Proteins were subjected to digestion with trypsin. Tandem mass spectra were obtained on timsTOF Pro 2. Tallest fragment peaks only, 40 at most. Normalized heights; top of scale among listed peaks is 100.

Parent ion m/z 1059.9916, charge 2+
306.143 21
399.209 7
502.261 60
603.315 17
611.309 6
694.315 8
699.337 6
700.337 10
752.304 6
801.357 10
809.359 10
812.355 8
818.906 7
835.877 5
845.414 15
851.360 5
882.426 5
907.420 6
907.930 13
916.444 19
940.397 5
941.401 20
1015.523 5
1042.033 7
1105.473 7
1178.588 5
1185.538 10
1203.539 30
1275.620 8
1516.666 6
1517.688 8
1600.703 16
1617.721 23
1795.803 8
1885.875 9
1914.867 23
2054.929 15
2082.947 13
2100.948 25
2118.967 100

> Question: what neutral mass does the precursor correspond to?
2117.969 Da, i.e. (m/z − 1.00728) × 2.

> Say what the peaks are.
2118.967 [precursor]; 502.261 [y4]; 1203.539 [b10]; 1617.721 [b14]; 1914.867 [b17]; 306.143 [y2]; 941.401 [b8]; 916.444 [y8]; 603.315 [y5]; 1600.703 [b14-NH3]; 845.414 [y7]; 809.359 [b14^2]; 700.337 [y6-NH3]; 1185.538 [b10-H2O]; 812.355 [b7]; 1795.803 [b16-H2O]; 907.420 [b16^2]; 1516.666 [b13]; 699.337 [y6-H2O]; 1015.523 [y9]; 1178.588 [y10]

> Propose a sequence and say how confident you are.
EALDHM[Oxidation]VEYVAQNTPVTW (95%)

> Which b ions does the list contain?
b7, b8, b10, b13, b14, b16 and b17.

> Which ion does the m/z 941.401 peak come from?
Ion b8 is the peak at m/z 941.401: the first 8 residues (EALDHMVE), charge 1+.

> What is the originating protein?
Perilipin-3 (PLIN3, O60664), residues 399 to 416.

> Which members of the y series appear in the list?
y2, y4, y5, y7, y8, y9 and y10.